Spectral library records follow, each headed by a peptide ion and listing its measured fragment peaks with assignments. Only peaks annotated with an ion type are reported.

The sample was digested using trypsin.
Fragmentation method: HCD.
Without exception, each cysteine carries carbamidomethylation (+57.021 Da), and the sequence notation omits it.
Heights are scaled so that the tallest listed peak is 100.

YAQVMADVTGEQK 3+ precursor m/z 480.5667
141.0660(2) <int(TG-H2O)>
147.1128(15) <y1>
159.0765(12) <int(TG)>
183.1131(7) <int(VT-H2O)>
187.0717(16) <int(AD)>
200.1026(9) <int(AQ)>
200.1393(9) <int(QV-CO)>
201.1236(6) <int(VT)>
203.1205(5) <int(VM-CO)>
207.1130(20) <a2>
228.1339(9) <int(QV)>
231.1152(4) <int(VM)>
235.1071(18) <b2>
240.0972(3) <int(EQ-H2O)>
257.1606(19) <y2-H2O>
258.1100(3) <int(EQ)>
258.1443(35) <y2-NH3>
275.1714(26) <y2>
281.6454(3) <y5^2>
299.1721(8) <int(AQV)>
315.1303(7) <int(GEQ)>
318.1129(8) <int(MAD)>
335.1727(3) <a3>
363.1662(66) <b3>
386.2043(12) <y3-H2O>
404.2155(6) <y3>
416.1784(6) <int(TGEQ)>
444.2133(3) <y4-NH3>
445.2099(3) <b4-NH3>
461.2348(68) <y4>
544.2735(5) <y5-H2O>
545.2512(7) <y5-NH3>
562.2836(100) <y5>
576.2523(3) <b5-NH3>
593.2762(11) <b5>
661.3527(19) <y6>
664.3096(10) <b6>
776.3769(24) <y7>
779.3410(8) <b7>
847.4155(14) <y8>
960.4478(3) <y9-H2O>
Probability: 99%

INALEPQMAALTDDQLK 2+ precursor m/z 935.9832
157.1333(4) <int(AL-CO)>
158.0920(2) <int(NA-CO)>
185.1285(7) <int(AL)>
186.0873(6) <int(NA)>
200.1393(4) <a2>
211.1078(1) <b2-NH3>
215.1384(2) <int(LT)>
226.1184(11) <int(PQ)>
228.1340(30) <b2>
243.1323(6) <int(LE)>
244.0923(1) <int(DQ)>
260.1967(2) <y2>
271.1763(3) <a3>
281.1595(4) <b3-H2O>
282.1440(4) <b3-NH3>
299.1709(68) <b3>
314.1707(4) <int(ALE)>
357.1570(5) <int(PQM)>
371.2278(1) <y3-NH3>
384.2607(9) <a4>
388.2563(2) <y3>
412.2540(8) <b4>
428.2124(25) <int(NALE)>
499.2317(5) <int(PQMAA)>
503.2823(8) <y4>
513.3019(2) <a5>
524.2753(2) <b5-NH3>
541.2985(6) <b5>
612.3135(4) <int(PQMAAL)>
618.3085(7) <y5>
657.3276(2) <y12-NH3^2>
665.8366(10) <y12^2>
719.3576(17) <y6>
832.4396(15) <y7>
903.4794(17) <y8>
974.5149(19) <y9>
1105.5558(14) <y10>
1216.5916(4) <y11-NH3>
1233.6156(3) <y11>
1312.6520(5) <y12-H2O>
1313.6378(5) <y12-NH3>
1330.6670(100) <y12>
1441.6995(7) <y13-H2O>
1459.7103(15) <y13>
1572.8051(4) <y14>
1643.8315(2) <y15>
Probability: 99%

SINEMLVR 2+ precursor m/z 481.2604
158.0921(3) <y1-NH3>
173.1283(100) <a2>
175.1187(16) <y1>
201.1229(12) <b2>
257.1599(5) <y2-NH3>
274.1866(7) <y2>
315.1651(1) <b3>
370.2438(1) <y3-NH3>
375.1330(6) <int(NEM)>
387.2701(12) <y3>
473.2418(27) <int(EMLV)>
488.2154(3) <int(INEM)>
518.3102(24) <y4>
647.3535(18) <y5>
744.3649(12) <y6-NH3>
761.3953(96) <y6>
Probability: 99%